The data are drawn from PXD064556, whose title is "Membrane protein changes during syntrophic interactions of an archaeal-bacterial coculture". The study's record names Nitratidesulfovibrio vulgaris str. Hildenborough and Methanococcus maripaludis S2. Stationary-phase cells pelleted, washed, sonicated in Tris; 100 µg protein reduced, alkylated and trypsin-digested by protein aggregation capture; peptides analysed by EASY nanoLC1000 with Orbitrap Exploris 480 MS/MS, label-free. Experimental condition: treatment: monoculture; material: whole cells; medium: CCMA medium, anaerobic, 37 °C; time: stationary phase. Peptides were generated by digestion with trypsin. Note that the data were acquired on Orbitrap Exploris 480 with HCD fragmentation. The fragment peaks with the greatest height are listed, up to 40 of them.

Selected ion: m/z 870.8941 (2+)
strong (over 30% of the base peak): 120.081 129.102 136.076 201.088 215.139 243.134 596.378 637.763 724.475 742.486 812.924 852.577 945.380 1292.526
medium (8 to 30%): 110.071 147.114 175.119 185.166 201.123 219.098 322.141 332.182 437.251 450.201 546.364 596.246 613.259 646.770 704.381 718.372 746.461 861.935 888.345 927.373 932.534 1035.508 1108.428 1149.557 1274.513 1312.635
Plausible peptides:
1) TGYQYSGMGYTTVIEA [99%]
Modified residues: none
Molecular formula: C77H113N17O27S
Precursor mass error: +1.4 ppm
Explained intensity: 32%
Bonds covered: 8 of 15
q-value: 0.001
From protein: Tungsten containing formylmethanofuran dehydrogenase, subunit A (fwdA, Q6LXU8)
Organism: Methanococcus maripaludis
Residues the ladder does not order: T1-Y3, S6-M8, T11-V13, E15-A16
Peak identities: 201.088 -> y2-H2O, 136.076 -> immonium Y, 945.380 -> b9, 1292.526 -> b12-H2O, 1108.428 -> b10, 332.182 -> y3, 450.201 -> b4, 888.345 -> b8, 613.259 -> b5, 596.246 -> b5-NH3, 322.141 -> b3, 219.098 -> y2, 927.373 -> b9-H2O